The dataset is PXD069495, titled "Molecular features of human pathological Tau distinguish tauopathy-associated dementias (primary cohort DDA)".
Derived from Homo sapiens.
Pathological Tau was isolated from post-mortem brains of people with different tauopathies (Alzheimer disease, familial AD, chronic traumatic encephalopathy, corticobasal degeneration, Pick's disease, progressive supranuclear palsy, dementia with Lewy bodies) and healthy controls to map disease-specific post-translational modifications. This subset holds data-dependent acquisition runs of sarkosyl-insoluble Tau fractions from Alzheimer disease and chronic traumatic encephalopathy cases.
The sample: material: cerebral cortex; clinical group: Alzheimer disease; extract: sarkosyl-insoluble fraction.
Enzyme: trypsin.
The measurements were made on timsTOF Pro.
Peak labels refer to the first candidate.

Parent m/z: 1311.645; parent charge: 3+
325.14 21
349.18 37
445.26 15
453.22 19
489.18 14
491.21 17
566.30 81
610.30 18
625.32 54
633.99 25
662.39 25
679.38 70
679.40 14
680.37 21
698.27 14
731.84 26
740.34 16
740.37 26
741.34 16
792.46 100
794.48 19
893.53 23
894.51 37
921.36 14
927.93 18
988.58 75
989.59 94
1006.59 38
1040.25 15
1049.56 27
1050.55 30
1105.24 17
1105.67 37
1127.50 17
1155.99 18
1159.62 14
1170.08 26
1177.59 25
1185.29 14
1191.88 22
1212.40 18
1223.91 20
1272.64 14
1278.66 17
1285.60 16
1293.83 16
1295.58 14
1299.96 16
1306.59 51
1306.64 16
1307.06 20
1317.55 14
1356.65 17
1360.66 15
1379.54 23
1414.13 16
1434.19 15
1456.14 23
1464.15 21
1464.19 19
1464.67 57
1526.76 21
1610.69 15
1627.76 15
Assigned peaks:
- 792.46: b8-H2O
- 566.30: b6-H2O
- 679.38: b7-H2O
- 625.32: y5
- 1006.59: b10-H2O
- 349.18: y3
- 894.51: b9-NH3
- 1105.67: b11-H2O
- 1049.56: y9
- 1177.59: y10
- 325.14: b4-H2O
- 680.37: b7-NH3
- 740.34: y6
- 1159.62: y10-H2O
Proposed peptides:
#1 EGGVQLLLTIVDTPGFGDAVDN[Ammonia-loss]SNC[Propionamide]WQPVIDYIDSK 0.15
#2 EGGVQLLLTIVDTPGFGDAVDNSN[Ammonia-loss]C[Propionamide]WQPVIDYIDSK 0.15
#3 EGGVQLLLTIVDTPGFGDAVDNSNC[Propionamide]WQ[Ammonia-loss]PVIDYIDSK 0.05